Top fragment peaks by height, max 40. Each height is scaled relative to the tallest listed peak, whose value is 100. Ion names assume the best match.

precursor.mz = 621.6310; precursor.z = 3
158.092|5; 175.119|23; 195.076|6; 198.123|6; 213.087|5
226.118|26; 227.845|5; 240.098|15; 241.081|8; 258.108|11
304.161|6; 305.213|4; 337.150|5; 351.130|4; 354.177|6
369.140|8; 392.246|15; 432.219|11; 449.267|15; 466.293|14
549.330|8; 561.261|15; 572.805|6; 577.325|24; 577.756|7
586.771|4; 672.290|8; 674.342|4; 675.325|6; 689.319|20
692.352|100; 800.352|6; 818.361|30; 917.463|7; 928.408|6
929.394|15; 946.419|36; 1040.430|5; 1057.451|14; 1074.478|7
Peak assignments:
y1 +R: 175.119
y2 +E: 304.161
y3 +Q: 432.219
y4 +E: 561.261
y5 +Q: 689.319
y6 +E: 818.361
y7 +Q: 946.419
y8 +Q: 1074.478
b1 +(+304.21)-S: 392.246
b2 +G: 449.267
b3 +Q: 577.325
b4 +D: 692.352
b6 +PQ: 917.463
y1-NH3: 158.092
y5-NH3: 672.290
y6-H2O: 800.352
y7-H2O: 928.408
y7-NH3: 929.394
y8-NH3: 1057.451
y9-NH3++: 577.756
b4-H2O: 674.342
b4-NH3: 675.325
a3: 549.330
internal PQ-CO: 198.123
internal DP: 213.087
internal PQ: 226.118
internal QE-H2O: 240.098
internal QE: 258.108
internal PQQ: 354.177
whole tag: 305.213
Best match: (+304.21)-SGQDPQQEQEQER, 0.99
Modified residues: a TMTpro tag on the N-terminus | Formula: C68[13C]7H120N22[15N]2O31 | Calculated monoisotopic mass: 1861.8727 Da | Precursor error: -0.8 ppm | Bond coverage: 12 of 12 | Taxon: Homo sapiens

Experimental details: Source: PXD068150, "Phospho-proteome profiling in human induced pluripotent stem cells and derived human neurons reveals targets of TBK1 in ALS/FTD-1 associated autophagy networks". Taxon: Homo sapiens. The digest was prepared with trypsin. Peptides were fragmented with HCD.